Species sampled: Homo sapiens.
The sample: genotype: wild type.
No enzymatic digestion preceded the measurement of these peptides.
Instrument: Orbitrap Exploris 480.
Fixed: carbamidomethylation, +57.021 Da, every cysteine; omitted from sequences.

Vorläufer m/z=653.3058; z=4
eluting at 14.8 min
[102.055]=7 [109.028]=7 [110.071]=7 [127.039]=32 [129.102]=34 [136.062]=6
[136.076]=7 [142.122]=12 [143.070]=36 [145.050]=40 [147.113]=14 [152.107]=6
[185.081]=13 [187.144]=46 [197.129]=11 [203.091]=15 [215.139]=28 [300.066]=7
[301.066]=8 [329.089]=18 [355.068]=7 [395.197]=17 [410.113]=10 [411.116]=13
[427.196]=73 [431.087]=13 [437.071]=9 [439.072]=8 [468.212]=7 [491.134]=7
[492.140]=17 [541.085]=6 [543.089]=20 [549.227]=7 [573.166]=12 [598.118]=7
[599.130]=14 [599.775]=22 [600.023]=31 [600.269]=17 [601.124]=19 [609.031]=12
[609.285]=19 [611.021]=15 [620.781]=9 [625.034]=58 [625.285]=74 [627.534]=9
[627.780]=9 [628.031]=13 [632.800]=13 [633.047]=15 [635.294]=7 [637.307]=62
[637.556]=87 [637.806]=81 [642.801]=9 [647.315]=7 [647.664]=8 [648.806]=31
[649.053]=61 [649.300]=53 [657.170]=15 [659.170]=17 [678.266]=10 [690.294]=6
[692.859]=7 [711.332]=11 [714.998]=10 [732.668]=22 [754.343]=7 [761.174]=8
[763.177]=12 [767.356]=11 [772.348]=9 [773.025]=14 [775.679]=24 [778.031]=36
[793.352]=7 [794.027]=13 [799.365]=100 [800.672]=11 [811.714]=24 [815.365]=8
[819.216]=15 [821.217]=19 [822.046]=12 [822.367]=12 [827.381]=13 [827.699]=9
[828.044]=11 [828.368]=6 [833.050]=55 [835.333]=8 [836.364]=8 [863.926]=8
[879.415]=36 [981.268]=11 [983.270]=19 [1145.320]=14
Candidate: LTAEKRLEGQEEEEDNRDSSM[Oxidation]K [99%]
Precursor error: +2.5 ppm
Bonds covered: 12 of 21
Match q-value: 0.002
Measured neutral mass: 2609.194 Da
Fragment matches:
799.365: y20+++
637.556: precursor-CH4SO++++ isotope
637.806: precursor-CH4SO++++ 2nd isotope
625.285: y21++++ isotope
427.196: y7++
637.307: precursor-CH4SO++++
649.053: precursor-NH3++++
625.034: y21++++
833.050: y21+++
649.300: precursor-NH3++++ isotope
187.144: a2
879.415: b15++
129.102: y1-H2O
648.806: precursor-H2O++++
600.023: y20++++ isotope
215.139: b2
775.679: y19+++
599.775: y20++++
732.668: y18+++
600.269: y20++++ 2nd isotope
395.197: y7-CH4SO++
147.113: y1
773.025: b20+++
822.046: b21+++
197.129: b2-H2O
714.998: b18+++
678.266: y11++
836.364: y7-NH3
835.333: y14++
468.212: y4
102.055: Imm-E
549.227: y9++
692.859: b12++